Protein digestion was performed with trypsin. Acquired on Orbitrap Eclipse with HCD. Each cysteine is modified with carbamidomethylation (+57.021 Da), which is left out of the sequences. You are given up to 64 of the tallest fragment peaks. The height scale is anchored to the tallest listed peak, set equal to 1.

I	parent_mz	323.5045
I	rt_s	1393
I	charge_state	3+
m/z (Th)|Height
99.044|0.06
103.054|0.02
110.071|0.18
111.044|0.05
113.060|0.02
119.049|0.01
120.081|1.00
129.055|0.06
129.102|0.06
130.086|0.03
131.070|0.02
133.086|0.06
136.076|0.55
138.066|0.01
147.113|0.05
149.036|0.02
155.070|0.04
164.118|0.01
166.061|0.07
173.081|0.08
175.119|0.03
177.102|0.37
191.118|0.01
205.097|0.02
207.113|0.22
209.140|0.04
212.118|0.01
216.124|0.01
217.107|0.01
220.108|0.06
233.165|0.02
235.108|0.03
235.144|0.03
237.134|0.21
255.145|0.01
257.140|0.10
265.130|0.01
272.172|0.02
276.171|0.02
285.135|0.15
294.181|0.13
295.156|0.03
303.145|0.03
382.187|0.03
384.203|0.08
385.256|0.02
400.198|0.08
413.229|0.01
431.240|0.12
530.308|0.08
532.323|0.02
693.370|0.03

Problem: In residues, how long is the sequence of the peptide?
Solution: 8 residues.

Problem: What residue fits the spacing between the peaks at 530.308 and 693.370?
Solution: It works out to 163.062, which fits tyrosine (Y) (residue mass 163.063).

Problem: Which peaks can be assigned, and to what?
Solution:
- 120.081: immonium F
- 136.076: immonium Y
- 177.102: a2
- 207.113: internal AY-CO
- 237.134: internal VH
- 110.071: immonium H
- 285.135: internal HF
- 294.181: y2
- 431.240: y3
- 257.140: internal HF-CO
- 400.198: internal YVH
- 530.308: y4
- 384.203: internal VHF
- 129.102: y1-H2O
- 147.113: y1
- 209.140: internal VH-CO
- 130.086: y1-NH3
- 235.108: internal AY
- 693.370: y5
- 205.097: b2
- 276.171: y2-H2O
- 413.229: y3-H2O
- 216.124: y3²⁺

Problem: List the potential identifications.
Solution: GFAYVHFK, 99%

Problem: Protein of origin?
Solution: Eukaryotic translation initiation factor 3 subunit G-1 (eIF3g1, Q9W4X7), residues 230 to 237; the same sequence is also encoded elsewhere (other genes: 1).